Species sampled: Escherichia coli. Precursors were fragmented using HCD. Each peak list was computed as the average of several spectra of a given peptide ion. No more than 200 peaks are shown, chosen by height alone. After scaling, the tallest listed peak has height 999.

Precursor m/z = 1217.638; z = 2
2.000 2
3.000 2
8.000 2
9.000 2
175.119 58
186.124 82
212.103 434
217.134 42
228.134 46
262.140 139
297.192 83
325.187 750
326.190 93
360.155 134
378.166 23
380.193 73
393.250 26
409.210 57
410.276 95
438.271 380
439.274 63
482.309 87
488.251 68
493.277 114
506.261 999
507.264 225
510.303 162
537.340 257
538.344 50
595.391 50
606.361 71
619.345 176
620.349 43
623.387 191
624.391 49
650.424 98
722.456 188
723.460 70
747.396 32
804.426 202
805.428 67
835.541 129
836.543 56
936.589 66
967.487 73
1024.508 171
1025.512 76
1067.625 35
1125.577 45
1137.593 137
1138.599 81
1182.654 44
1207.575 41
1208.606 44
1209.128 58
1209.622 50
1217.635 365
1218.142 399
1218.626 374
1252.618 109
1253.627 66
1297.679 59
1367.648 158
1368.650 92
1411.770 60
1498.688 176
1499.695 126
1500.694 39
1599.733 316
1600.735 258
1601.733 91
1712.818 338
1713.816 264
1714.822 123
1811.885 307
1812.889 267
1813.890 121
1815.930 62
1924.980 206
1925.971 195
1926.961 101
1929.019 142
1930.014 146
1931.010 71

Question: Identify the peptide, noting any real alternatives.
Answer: GKPNIIVLTMDDLGYGQLPFDK (99%)

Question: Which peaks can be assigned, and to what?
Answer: 506.261 = y4+ | 325.187 = internal PNI | 212.103 = internal PN | 1218.142 = p++ isotope | 438.271 = internal PNII | 1218.626 = p++ 2nd isotope | 1217.635 = p++ | 1712.818 = y15+ | 1599.733 = y14+ | 1811.885 = y16+ | 1812.889 = y16+ isotope | 1713.816 = y15+ isotope | 1600.735 = y14+ isotope | 537.340 = internal PNIIV | 507.264 = y4+ isotope | 1924.980 = y17+ | 804.426 = y7+ | 1925.971 = y17+ isotope | 623.387 = b6+ | 722.456 = b7+ | 619.345 = y5+ | 1498.688 = y13+ | 1024.508 = y9+ | 510.303 = b5+ | 1367.648 = y12+ | 1930.014 = b18+ isotope | 1929.019 = b18+ | 262.140 = y2+ | 1137.593 = y10+ | 360.155 = internal PFD | 835.541 = b8+ | 1499.695 = y13+ isotope | 1714.822 = y15+ 2nd isotope | 1813.890 = y16+ 2nd isotope | 493.277 = b5-NH3+ | 1252.618 = y11+ | 1926.961 = y17+ 2nd isotope | 650.424 = internal PNIIVL | 326.190 = internal PNI isotope | 1368.650 = y12+ isotope | 1601.733 = y14+ 2nd isotope | 482.309 = a5+ | 186.124 = b2+ | 1138.599 = y10+ isotope | 1025.512 = y9+ isotope | 967.487 = y8+ | 380.193 = b4-NH3+ | 1931.010 = b18+ 2nd isotope | 606.361 = b6-NH3+ | 723.460 = b7+ isotope | 488.251 = y4-H2O+ | 805.428 = y7+ isotope | 936.589 = b9+ | 1253.627 = y11+ isotope | 439.274 = internal PNII isotope | 1815.930 = b17+ | 1297.679 = b12+ | 1209.128 = p-NH3++ | 409.210 = y3+ | 836.543 = b8+ isotope | 595.391 = a6+ | 538.344 = internal PNIIV isotope | 1209.622 = p-NH3++ isotope | 624.391 = b6+ isotope | 228.134 = internal NI | 1182.654 = b11+ | 620.349 = y5+ isotope | 1500.694 = y13+ 2nd isotope | 1067.625 = b10+ | 747.396 = y6+